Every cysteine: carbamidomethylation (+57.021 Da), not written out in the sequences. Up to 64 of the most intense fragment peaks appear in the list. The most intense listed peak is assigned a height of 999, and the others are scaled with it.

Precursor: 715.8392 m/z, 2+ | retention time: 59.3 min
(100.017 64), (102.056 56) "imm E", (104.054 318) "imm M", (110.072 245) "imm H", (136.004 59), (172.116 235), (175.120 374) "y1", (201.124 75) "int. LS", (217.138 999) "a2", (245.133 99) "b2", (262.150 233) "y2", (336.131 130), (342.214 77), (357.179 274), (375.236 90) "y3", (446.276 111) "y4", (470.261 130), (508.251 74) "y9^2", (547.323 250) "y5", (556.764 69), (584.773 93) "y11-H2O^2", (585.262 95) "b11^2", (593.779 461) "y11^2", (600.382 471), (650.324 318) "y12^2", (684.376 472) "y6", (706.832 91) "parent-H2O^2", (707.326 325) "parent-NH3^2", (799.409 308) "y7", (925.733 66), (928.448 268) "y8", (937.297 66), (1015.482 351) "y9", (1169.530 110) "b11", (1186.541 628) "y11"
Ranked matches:
1) MLGNSEDHTALSR, probability 99%
Mods: none
Error: +1.3 ppm
Matched intensity: 80%
Protein match: Sorting nexin-2 (SNX2, O60749)
Position in protein: 350-362
Precursor neutral mass: 1429.664 Da

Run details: The sample was obtained from Homo sapiens. Recorded for this sample: material: cultured cells; method: SILAC triplex (light, medium, heavy), Q Exactive HCD DDA; mixed cell types: embryonic stem cells, embryonic stem cell-derived MSC, bone marrow-derived MSC; extract: cytosolic protein fraction; fraction: 4. The peptide ions were fragmented by HCD.